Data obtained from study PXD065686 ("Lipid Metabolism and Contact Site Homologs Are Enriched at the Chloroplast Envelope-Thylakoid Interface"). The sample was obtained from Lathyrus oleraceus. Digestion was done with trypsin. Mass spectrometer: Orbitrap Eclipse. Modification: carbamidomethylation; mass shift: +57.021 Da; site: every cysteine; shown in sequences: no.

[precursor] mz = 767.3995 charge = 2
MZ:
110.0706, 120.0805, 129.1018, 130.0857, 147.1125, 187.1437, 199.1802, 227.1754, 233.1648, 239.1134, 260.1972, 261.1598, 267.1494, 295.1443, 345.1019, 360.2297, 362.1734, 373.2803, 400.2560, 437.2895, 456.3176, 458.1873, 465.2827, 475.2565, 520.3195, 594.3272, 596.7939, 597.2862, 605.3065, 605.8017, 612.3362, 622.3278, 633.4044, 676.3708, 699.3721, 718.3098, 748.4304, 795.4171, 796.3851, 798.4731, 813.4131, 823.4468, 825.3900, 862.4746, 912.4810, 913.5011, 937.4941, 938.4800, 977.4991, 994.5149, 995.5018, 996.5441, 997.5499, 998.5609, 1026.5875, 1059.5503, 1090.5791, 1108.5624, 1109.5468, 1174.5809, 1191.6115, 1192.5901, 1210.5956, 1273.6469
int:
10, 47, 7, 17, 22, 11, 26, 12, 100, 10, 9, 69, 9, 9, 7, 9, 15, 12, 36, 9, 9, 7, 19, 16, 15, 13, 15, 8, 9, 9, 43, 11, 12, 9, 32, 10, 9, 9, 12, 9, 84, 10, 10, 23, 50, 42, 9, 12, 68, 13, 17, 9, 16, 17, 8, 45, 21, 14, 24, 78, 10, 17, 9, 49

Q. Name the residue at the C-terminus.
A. Lysine, written K.

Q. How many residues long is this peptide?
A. Peptide length = 14 residues.

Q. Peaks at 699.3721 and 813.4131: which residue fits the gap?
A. The gap equals 114.0410 and corresponds to asparagine (N), which has a residue mass of 114.0429.

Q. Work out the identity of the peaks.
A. 233.1648 -> a2, 813.4131 -> y8, 1174.5809 -> y11, 261.1598 -> b2, 912.4810 -> y9, 1273.6469 -> y12, 120.0805 -> immonium F, 1059.5503 -> y10, 612.3362 -> y6, 400.2560 -> y4, 699.3721 -> y7, 147.1125 -> y1, 130.0857 -> y1-NH3, 475.2565 -> b4, 362.1734 -> int VDF, 594.3272 -> y6-H2O, 796.3851 -> y8-NH3, 622.3278 -> b5, 360.2297 -> b3, 129.1018 -> y1-H2O

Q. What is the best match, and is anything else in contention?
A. FLVDFVNSPDGPVK
Assignment confidence: 0.99
Close rivals: none
Apparently also in the isolation window: IITHPNFNGNTLDNDIM[Oxidation]LIK, 3+, precursor 767.06. Ions: 227.1754 -> b2, 260.1972 -> y2, 373.2803 -> y3, 465.2827 -> b4, 520.3195 -> y4, 633.4044 -> y5, 748.4304 -> y6, 823.4468 -> b7, 862.4746 -> y7, 937.4941 -> b8, 977.4991 -> y8, 994.5149 -> b9, 1090.5791 -> y9, 1108.5624 -> b10